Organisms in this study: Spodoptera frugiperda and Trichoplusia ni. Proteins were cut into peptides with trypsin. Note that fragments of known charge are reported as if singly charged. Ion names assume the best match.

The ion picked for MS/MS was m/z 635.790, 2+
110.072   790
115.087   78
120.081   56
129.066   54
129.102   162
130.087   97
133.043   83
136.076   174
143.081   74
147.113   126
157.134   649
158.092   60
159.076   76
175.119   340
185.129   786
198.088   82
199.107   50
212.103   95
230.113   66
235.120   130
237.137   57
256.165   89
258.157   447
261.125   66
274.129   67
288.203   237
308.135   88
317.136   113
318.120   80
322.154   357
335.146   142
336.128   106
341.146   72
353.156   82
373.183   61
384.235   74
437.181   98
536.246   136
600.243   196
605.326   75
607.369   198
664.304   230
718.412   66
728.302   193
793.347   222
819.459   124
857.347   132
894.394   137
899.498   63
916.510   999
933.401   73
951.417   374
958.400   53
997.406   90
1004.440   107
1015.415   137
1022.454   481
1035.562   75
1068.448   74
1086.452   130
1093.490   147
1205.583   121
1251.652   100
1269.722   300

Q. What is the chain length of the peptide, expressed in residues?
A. The peptide has 11 residues.

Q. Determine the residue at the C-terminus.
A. R, that is, arginine.

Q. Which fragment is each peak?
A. 175.12 y1 +R; 322.15 y2 +M[+15.9949]; 437.18 y3 +D; 600.24 y4 +Y; 728.30 y5 +Q; 857.35 y6 +E; 958.40 y7 +T; 1015.42 y8 +G; 1086.45 y9 +A; 185.13 b2 +LA; 256.17 b3 +A; 158.09 y1-NH3; 258.16 y2-CH4SO; 373.18 y3-CH4SO; 536.25 y4-CH4SO; 664.30 y5-CH4SO; 793.35 y6-CH4SO; 894.39 y7-CH4SO; 951.42 y8-CH4SO; 997.41 y8-H2O; 1022.45 y9-CH4SO; 1068.45 y9-H2O; 1093.49 y10-CH4SO; 157.13 a2; 212.10 int AGT-H2O; 230.11 int AGT; 136.08 immonium Y

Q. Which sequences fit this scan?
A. LAAGTEQYDM[+15.9949]R - high

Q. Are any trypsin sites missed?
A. Missed sites: 0.

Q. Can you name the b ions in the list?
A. b2 and b3.

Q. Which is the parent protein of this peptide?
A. SFRICE_013970 (SFRICE_013970, A0A2H1V4K5, Spodoptera frugiperda), residues 1476 to 1486 (shared; other genes: 1).

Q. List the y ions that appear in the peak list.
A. y1, y2, y3, y4, y5, y6, y7, y8 and y9.